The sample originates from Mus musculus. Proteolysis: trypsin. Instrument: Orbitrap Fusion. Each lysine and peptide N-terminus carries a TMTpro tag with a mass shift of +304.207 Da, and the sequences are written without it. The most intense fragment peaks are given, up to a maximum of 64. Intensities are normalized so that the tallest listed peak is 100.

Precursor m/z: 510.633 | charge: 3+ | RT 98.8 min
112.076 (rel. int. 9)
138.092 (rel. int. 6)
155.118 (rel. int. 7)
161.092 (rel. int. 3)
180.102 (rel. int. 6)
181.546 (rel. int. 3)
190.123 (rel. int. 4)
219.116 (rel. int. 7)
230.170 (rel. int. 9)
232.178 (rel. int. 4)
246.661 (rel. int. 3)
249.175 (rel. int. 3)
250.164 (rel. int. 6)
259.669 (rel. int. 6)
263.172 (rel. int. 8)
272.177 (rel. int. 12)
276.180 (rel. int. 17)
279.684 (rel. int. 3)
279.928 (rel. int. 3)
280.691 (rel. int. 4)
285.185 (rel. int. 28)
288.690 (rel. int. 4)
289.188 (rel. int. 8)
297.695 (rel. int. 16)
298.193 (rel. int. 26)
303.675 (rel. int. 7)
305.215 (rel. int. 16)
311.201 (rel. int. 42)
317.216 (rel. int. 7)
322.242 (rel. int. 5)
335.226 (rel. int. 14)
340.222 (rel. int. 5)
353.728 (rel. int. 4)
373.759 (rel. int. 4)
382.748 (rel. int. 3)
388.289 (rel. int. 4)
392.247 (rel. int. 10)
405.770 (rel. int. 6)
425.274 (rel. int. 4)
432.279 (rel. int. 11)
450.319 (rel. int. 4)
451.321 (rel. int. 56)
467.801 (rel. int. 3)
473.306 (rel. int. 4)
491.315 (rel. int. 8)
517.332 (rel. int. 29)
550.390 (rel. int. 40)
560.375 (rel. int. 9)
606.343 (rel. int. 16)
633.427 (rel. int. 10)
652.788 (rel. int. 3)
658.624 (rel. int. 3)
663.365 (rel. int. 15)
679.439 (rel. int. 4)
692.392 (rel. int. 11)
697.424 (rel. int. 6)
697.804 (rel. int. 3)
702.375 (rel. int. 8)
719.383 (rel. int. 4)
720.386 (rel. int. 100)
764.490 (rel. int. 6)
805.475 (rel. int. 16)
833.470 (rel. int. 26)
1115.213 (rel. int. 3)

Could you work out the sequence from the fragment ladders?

The precursor ion at m/z 510.633 carries charge 3+, so its neutral mass is 1528.877 Da.

y series, C-terminal residue first, counted from water plus a proton (19.018):
y1 451.321: +432.303 = K(+304.21)
y2 550.390: +99.069 = V
y3 697.424: +147.034 = M(+15.99)
From the last y ion to the intact peptide (MH+): 832.46 = a gap, not read here

Start at 1.007 (a proton) and follow the b series from the N-terminus:
b1 392.247: +391.240 = S with the terminal +304.21
b2 491.315: +99.068 = V
b3 606.343: +115.028 = D
b4 663.365: +57.022 = G
b5 720.386: +57.021 = G
b6 833.470: +113.084 = L/I
Step from the last b ion to MH+ less water: 678.40 = a gap, not read here

Sequence matched: SVDGGLM(ox)VK (theoretical mass 1528.878 Da). Note that the steps do not separate L from I.

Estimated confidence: 0.99
Matched peaks:
305.215,whole tag
392.247,b1
451.321,y1
473.306,b2-H2O
491.315,b2
550.390,y2
606.343,b3
633.427,y3-CH4SO
663.365,b4
692.392,a5
697.424,y3
702.375,b5-H2O
720.386,b5
805.475,a6
833.470,b6